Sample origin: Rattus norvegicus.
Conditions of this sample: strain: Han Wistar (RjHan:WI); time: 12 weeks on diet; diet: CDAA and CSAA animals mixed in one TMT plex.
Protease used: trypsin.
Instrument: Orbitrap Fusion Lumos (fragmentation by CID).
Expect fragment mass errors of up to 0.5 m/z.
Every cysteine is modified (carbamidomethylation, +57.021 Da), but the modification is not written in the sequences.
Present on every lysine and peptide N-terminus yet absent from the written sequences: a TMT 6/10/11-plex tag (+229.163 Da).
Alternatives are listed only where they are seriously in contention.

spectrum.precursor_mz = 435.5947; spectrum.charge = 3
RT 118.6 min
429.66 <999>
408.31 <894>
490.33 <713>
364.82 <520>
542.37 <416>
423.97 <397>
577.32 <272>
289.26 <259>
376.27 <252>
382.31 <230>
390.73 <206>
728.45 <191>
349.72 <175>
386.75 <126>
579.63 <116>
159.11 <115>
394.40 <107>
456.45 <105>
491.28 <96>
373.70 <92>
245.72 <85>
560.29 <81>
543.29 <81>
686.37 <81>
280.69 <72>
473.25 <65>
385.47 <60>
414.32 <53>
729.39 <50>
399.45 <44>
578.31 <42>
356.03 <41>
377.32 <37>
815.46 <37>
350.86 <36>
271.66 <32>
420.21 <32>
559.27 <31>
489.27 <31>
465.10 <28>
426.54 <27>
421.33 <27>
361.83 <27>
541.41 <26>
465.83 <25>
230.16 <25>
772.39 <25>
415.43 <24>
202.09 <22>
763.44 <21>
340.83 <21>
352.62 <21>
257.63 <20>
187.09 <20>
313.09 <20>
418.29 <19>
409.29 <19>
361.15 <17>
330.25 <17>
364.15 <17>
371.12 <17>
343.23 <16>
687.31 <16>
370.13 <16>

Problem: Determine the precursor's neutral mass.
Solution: Using (m/z − 1.00728) × 3, the mass is 1303.762 Da.

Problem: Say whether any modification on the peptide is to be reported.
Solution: No modification to report.

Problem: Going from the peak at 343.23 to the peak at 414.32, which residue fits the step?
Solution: A gap of 71.09 fits alanine (A), residue mass 71.04.

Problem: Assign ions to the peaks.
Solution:
- parent-H2O+++, 429.66
- b_5++, 408.31
- y_2, 490.33
- b_4++, 364.82
- b_3, 542.37
- y_3, 577.32
- y_3++, 289.26
- y_1, 376.27
- y_4++, 382.31
- b_4, 728.45
- imm. W, 159.11
- b_6-H2O++, 456.45
- y_2 13C, 491.28
- y_4-NH3++ or y_4-H2O++, 373.70
- y_2++, 245.72
- y_3-NH3, 560.29
- b_3 13C, 543.29
- b_2, 414.32
- b_4 13C, 729.39
- y_3 13C, 578.31
- y_1 13C, 377.32
- b_5, 815.46
- y_4, 763.44
- b_1, 343.23

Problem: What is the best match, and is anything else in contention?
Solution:
- LAQWSNK (confident, 99%)